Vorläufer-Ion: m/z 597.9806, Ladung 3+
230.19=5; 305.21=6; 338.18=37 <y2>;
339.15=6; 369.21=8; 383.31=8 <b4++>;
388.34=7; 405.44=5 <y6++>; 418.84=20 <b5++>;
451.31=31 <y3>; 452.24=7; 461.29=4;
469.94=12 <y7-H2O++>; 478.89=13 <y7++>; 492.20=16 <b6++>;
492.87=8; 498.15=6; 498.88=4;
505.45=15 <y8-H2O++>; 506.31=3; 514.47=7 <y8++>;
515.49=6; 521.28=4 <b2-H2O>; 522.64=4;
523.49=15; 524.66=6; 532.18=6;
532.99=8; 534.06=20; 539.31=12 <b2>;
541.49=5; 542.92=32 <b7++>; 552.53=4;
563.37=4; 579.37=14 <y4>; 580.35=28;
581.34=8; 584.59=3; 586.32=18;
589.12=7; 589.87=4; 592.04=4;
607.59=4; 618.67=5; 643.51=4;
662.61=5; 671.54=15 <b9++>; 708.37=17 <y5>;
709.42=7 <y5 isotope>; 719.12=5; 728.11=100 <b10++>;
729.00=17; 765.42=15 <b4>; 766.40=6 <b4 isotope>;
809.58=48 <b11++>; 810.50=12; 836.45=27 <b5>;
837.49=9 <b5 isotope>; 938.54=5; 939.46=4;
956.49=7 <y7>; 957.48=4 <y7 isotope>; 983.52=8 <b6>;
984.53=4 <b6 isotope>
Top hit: (tmtpro)-FSPEAFTEQLYR
Est. probability: 0.99
PTMs: a TMTpro tag on the N-terminus | Molecular formula: C77[13C]7H123N17[15N]2O24 | Theoretical neutral mass: 1790.9164 Da | Bond coverage: 9 of 11 | Taxon: Homo sapiens | Measured neutral mass: 1790.920 Da

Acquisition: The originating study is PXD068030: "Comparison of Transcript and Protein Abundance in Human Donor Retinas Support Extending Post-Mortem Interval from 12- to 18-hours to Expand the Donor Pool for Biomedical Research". organism=Homo sapiens. Recorded for this sample: material: retina (macular punch inferior to fovea); mixed in multiplex: post-mortem interval 12 h and 18 h, 7 donors; fraction: high pH fraction 29% acetonitrile. The protein sample was treated with trypsin for digestion. Fragment spectra were generated by CID and measured on Orbitrap Eclipse. Low-resolution MS/MS; allow 0.5 m/z on fragment masses.